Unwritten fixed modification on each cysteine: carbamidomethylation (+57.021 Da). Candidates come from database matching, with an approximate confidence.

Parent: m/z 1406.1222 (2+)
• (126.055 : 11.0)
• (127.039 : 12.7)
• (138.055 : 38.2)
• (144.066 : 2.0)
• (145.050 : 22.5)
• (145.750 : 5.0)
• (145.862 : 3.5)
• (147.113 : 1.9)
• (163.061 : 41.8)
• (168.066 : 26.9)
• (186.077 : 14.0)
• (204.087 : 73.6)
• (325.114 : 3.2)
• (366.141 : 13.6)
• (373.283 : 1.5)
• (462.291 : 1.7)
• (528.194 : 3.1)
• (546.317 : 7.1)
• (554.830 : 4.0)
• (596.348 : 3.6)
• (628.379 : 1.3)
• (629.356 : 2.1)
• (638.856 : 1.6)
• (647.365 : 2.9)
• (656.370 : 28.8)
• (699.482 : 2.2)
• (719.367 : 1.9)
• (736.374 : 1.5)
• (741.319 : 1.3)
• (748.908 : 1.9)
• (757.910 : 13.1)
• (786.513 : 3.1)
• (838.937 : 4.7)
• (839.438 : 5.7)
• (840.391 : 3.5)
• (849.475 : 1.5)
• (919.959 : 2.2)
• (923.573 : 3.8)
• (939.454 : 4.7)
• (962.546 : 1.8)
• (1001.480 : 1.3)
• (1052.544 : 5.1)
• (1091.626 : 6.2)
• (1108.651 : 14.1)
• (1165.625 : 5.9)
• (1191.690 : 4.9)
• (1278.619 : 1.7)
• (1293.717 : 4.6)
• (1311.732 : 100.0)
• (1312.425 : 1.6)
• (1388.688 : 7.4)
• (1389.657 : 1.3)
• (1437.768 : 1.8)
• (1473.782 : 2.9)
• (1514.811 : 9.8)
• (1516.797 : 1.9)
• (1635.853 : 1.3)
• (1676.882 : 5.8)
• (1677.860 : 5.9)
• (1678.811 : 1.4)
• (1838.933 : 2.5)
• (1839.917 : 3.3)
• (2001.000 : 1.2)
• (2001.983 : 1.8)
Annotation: 147.113 -> y1; 373.283 -> y3; 699.482 -> y7; 786.513 -> y8; 923.573 -> y9; 462.291 -> y9^2; 736.374 -> b8; 962.546 -> b10; 138.055 -> oxonium HexNAc fragment; 144.066 -> oxonium HexNAc fragment; 168.066 -> oxonium HexNAc-2H2O; 186.077 -> oxonium HexNAc-H2O; 204.087 -> oxonium HexNAc; 366.141 -> oxonium HexHexNAc; 528.194 -> oxonium Hex2HexNAc; 554.830 -> Y0^2; 656.370 -> Y1^2; 757.910 -> Y2^2; 838.937 -> Y3^2; 919.959 -> Y4^2; 1108.651 -> Y0; 1311.732 -> Y1; 1514.811 -> Y2; 1676.882 -> Y3; 1838.933 -> Y4; 839.438 -> Y3^2+i
Putative peptide: AN[Glycan:HexNAc2Hex8]HSGAVVLLK (0.90)
Formula: C113H191N17O64; Calculated monoisotopic mass: 2810.2214 Da; Error: +3.0 ppm; Intensity explained: 66%; Bonds covered: 5 of 10; Source protein: Integrin alpha-6 (ITGA6, P23229); Location: 322-332; Species: Homo sapiens; Neutral mass: 2810.230 Da

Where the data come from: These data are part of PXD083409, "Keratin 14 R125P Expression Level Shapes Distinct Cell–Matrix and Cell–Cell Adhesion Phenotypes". Sample organism: Homo sapiens. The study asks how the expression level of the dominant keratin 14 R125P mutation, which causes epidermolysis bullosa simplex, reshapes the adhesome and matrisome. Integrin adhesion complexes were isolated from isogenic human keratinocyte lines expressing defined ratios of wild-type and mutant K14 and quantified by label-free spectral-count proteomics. Sample conditions: material: integrin adhesion complexes from keratinocytes; time: 72 h culture; extract: DTBP-crosslinked integrin adhesion complex isolation, in-gel trypsin digestion. The sample was digested using trypsin. MS/MS acquired on Q Exactive HF.